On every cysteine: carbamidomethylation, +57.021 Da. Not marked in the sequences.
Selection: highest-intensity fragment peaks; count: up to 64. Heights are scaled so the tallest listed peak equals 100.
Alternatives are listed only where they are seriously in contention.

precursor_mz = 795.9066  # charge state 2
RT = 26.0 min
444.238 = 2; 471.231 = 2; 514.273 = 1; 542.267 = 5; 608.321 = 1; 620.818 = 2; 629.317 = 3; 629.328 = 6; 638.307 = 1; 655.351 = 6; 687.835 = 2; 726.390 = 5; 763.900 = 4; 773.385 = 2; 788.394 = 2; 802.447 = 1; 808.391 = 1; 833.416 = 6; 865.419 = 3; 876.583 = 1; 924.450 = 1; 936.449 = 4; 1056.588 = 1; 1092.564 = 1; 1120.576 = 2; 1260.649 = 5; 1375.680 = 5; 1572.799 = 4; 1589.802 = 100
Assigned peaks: y7 at 808.39, y8 at 865.42, y9 at 936.45, y11 at 1120.58, y12(2+) at 629.32, b4 at 471.23, b5 at 542.27, b6 at 655.35, b7 at 726.39, a5 at 514.27, prec-CH4SO(2+) at 763.90
Putative peptide: YGLHAIAGSANIM[Oxidation]TR (confidence 90%)
Formula: C68H111N21O21S | Share of listed intensity explained: 20% | Cleavages seen: 6 of 14 | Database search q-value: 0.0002 | Protein match: TonB-dependent receptor (CCNA_01859, A0A0H3C8C8) | Observed mass: 1589.799 Da | Order not fixed by the main ion series: Y1-L3, S9-R15

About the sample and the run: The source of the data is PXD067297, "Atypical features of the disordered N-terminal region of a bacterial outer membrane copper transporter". Biological source: Caulobacter vibrioides NA1000. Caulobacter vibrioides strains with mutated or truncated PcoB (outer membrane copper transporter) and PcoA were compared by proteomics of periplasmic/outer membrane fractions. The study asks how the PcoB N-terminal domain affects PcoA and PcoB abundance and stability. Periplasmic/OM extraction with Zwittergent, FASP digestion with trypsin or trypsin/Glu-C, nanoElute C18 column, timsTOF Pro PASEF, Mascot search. Sample conditions: strain: NA1000; medium: PYE. Proteolytic enzyme: trypsin. For these measurements the instrument was timsTOF Pro.